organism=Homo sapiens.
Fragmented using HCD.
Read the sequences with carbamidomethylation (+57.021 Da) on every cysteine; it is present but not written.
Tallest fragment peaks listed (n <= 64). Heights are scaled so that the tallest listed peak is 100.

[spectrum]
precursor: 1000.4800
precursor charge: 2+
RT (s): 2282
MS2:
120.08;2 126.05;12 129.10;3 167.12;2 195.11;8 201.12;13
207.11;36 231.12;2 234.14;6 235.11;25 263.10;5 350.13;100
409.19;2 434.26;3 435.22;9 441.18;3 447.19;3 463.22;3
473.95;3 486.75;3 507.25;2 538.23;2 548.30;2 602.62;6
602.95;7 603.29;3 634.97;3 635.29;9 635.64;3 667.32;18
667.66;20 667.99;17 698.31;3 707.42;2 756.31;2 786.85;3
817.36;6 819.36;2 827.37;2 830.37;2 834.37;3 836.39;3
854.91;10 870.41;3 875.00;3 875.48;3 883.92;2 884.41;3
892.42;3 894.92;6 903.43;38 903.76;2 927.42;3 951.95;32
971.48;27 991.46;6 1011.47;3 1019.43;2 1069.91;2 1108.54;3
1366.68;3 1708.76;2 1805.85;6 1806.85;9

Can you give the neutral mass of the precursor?
Subtract 1.00728 from the m/z and multiply the result by 2: 1998.945 Da.

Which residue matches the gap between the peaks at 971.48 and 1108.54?
Spacing 137.06 -> histidine (H), residue mass 137.06.

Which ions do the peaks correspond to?
234.14 (y2 +SK); 434.26 (y4 +SI); 548.30 (y5 +N); 971.48 (y8 +PYY); 1108.54 (y9 +H); 854.91 (y14++); 1805.85 (y15 +P); 903.43 (y15++); 951.95 (y16++ +P); 195.11 (b2 +PP); 635.29 (b6); 892.42 (b8 +EK); 827.37 (b14++); 883.92 (b15++ +I); 927.42 (b16++ +S); 129.10 (y1-H2O); 894.92 (y15-NH3++); 1011.47 (b9-H2O); 167.12 (a2); 991.46 (precursor-H2O++); 441.18 (internal-YYN); 538.23 (internal-PPPMD); 698.31 (internal-PPMDEK); 884.41 (b15++ M+1); 1806.85 (y15 M+1)

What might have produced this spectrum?
PPPPMDEKHPYYNSISK (very high)

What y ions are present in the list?
y2, y4, y5, y8, y9, y14, y15 and y16.

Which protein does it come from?
Phosphoglycerate mutase 2 (PGAM2, P15259), residues 122 to 138.

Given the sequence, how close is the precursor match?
-2.7 ppm, based on a calculated m/z of 1000.4828.

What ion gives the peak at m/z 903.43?
That peak, m/z 903.43, is y15++: the last 15 residues (PPMDEKHPYYNSISK), charge 2+.